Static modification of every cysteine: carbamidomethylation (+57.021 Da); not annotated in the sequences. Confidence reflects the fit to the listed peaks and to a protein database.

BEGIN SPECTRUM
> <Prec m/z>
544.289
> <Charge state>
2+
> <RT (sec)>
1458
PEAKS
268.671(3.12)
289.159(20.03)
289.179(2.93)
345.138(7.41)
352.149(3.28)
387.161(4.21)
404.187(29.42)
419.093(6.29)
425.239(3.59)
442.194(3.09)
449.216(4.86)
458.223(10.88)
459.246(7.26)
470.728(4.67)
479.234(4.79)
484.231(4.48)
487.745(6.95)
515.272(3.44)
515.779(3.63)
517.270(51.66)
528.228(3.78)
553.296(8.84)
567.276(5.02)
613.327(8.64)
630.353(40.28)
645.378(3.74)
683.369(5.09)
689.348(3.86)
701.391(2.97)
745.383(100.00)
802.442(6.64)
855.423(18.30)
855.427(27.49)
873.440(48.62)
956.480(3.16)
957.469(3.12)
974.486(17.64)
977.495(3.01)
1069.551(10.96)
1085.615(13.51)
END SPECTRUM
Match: LTQDLIDNR (confidence 99%)
Mods: none
Calculated monoisotopic mass: 1086.5669 Da
Intensity explained: 76%
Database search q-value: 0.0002
Order not fixed by the main ion series: N8-R9
What each peak is: 289.159 = y2, 345.138 = int(TQD), 387.161 = y3-NH3, 404.187 = y3, 458.223 = b4, 479.234 = y8-NH3^2, 487.745 = y8^2, 517.270 = y4, 553.296 = b5-H2O, 613.327 = y5-NH3, 630.353 = y5, 745.383 = y6, 855.427 = y7-H2O, 873.440 = y7, 956.480 = y8-H2O, 957.469 = y8-NH3, 974.486 = y8

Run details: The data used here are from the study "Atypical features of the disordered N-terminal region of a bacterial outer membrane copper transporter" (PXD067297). Material from Caulobacter vibrioides NA1000 was analysed. Sample details: strain: NA1000; medium: PYE. The peptides result from digestion with trypsin. The data come from timsTOF Pro.